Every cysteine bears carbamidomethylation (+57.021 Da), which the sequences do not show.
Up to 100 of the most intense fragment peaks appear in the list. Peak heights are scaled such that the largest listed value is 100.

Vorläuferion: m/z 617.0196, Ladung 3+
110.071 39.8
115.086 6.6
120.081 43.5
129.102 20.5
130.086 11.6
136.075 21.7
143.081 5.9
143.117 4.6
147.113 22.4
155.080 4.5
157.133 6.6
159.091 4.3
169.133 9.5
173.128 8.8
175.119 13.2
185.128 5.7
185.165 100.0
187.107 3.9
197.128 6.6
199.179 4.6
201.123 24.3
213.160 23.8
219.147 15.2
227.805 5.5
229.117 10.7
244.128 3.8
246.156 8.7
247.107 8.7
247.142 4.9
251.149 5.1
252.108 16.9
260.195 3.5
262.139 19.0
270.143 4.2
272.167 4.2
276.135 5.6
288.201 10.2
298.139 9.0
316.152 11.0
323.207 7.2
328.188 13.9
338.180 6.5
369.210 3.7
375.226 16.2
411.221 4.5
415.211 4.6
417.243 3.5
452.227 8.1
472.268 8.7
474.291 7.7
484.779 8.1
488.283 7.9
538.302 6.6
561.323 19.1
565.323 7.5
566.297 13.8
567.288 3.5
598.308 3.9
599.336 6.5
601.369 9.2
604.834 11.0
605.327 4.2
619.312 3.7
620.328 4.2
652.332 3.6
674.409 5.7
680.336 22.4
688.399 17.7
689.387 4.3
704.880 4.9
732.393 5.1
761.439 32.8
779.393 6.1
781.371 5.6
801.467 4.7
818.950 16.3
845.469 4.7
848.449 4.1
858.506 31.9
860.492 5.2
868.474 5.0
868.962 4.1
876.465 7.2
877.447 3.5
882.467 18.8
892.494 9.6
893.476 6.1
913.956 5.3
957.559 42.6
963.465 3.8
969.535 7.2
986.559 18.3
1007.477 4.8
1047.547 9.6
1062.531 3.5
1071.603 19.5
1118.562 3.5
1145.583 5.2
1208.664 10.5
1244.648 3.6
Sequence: LVDISLHNPVSISVLDK
Est. probability: 99%
Other candidates: none in contention
Monoisotopic mass: 1848.0357 Da
Error: +0.7 ppm
Matched intensity: 52%
Cleavages seen: 13 of 16
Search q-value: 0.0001
Observed mass: 1848.037 Da
Stretches of unproven order: I4-L6, P9-V10
Labelled peaks:
m/z 147.11: y1+
m/z 262.14: y2+
m/z 375.23: y3+
m/z 474.29: y4+
m/z 561.32: y5+
m/z 674.41: y6+
m/z 761.44: y7+
m/z 957.56: y9+
m/z 1071.60: y10+
m/z 1208.66: y11+
m/z 604.83: y11++
m/z 818.95: y15++
m/z 868.47: y16++
m/z 213.16: b2+
m/z 328.19: b3+
m/z 892.49: b8+
m/z 129.10: y1-H2O+
m/z 130.09: y1-NH3+
m/z 244.13: y2-H2O+
m/z 185.17: a2+
m/z 169.13: internal PV-CO
m/z 173.13: internal IS-CO
m/z 187.11: internal VS
m/z 197.13: internal PV
m/z 201.12: internal IS
m/z 229.12: internal DI
m/z 251.15: internal LH
m/z 252.11: internal HN
m/z 298.14: internal DIS-H2O
m/z 316.15: internal DIS
m/z 338.18: internal SLH
m/z 452.23: internal SLHN
m/z 110.07: imm H

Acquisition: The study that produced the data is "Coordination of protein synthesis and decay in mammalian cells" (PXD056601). Sample: Mus musculus. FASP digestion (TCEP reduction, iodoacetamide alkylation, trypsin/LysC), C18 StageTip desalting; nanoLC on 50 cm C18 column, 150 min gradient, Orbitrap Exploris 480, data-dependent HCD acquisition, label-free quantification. Enzyme used for proteolysis: trypsin. MS instrument: Orbitrap Exploris 480 | fragmentation: HCD.